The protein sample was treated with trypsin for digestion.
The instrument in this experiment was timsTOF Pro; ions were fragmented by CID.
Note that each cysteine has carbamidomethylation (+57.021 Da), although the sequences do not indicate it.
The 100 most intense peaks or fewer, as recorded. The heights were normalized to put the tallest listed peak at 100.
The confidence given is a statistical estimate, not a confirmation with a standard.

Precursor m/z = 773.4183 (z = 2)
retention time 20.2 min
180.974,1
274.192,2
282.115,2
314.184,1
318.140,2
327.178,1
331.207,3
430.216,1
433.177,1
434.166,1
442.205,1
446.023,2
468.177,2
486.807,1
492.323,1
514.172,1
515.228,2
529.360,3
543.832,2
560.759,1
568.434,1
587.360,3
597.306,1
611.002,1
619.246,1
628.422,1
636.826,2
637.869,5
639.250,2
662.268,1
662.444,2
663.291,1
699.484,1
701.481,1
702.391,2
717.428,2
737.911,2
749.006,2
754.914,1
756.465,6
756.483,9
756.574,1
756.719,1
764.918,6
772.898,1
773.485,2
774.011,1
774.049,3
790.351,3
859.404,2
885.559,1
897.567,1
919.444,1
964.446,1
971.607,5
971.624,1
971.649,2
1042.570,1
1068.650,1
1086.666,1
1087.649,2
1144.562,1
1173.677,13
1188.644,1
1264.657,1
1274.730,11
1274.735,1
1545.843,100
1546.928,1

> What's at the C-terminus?
Residue: arginine (R).

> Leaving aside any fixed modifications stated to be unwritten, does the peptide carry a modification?
The answer is no.

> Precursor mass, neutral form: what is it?
Neutral mass = 2 × (m/z − 1.00728) = 1544.822 Da.

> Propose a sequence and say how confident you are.
AAETSDSKGAVVVGVR 99%

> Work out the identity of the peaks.
274.192 y2
331.207 y3
529.360 y5
628.422 y6
756.465 y8
971.607 y10
543.832 y11^2+
1173.677 y12
1274.730 y13
637.869 y13^2+
702.391 y14^2+
737.911 y15^2+
662.268 b7
790.351 b8
636.826 b14^2+
314.184 y3-NH3
1068.650 y11-H2O
442.205 b5-H2O
764.918 precursor-NH3^2+
1545.843 precursor

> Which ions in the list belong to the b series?
b7, b8 and b14.

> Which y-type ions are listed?
y2, y3, y5, y6, y8, y10, y11, y12, y13, y14 and y15.

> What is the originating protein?
Stromal processing peptidase, chloroplastic (SPP, Q9FIH8), residues 796 to 811; number of other genes with the same peptide: 3.